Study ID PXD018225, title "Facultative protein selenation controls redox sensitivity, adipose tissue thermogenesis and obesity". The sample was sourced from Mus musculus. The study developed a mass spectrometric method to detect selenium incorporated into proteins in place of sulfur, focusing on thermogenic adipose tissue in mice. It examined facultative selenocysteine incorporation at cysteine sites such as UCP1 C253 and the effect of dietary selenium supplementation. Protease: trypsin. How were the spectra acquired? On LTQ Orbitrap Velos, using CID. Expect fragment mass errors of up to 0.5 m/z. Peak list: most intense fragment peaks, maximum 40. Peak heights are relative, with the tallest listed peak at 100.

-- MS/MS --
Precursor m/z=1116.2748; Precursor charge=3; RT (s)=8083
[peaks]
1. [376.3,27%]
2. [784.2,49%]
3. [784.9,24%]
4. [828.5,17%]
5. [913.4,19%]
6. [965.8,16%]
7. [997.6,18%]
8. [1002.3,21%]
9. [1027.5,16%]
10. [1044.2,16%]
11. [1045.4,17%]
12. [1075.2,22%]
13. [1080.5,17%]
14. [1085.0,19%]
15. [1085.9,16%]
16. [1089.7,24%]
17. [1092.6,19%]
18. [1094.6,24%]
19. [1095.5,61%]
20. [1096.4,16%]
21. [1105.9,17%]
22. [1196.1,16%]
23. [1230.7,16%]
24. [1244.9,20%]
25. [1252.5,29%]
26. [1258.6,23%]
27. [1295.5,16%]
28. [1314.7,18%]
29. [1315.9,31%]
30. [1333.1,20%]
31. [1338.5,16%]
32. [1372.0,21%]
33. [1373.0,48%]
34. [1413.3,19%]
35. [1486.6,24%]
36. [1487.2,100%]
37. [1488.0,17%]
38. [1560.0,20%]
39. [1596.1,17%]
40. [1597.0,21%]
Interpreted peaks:
| m/z | ion |
|---|---|
| 376.3 | y1 |
| 1295.5 | y9 |
| 1075.2 | y16^2 |
| 784.2 | b11^2 |
| 913.4 | b13^2 |
| 1315.9 | b20^2 |
| 1486.6 | b23^2 |
| 828.5 | y5-NH3 |
| 1094.6 | b7-NH3 |
Peptide matches:
1. [+229.1629]-VC[+125.0477]TQLLVSRPDEENISSYLQLLDK[+229.1629] (prob. 90%)
Modified residues: a TMT 6/10/11-plex tag on the N-terminus, N-ethylmaleimide on C2 and a TMT 6/10/11-plex tag on K24; Calculated monoisotopic mass: 3345.7896 Da; Mass error: +3.9 ppm; Share of listed intensity explained: 24%; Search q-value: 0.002; Measured neutral mass: 3345.803 Da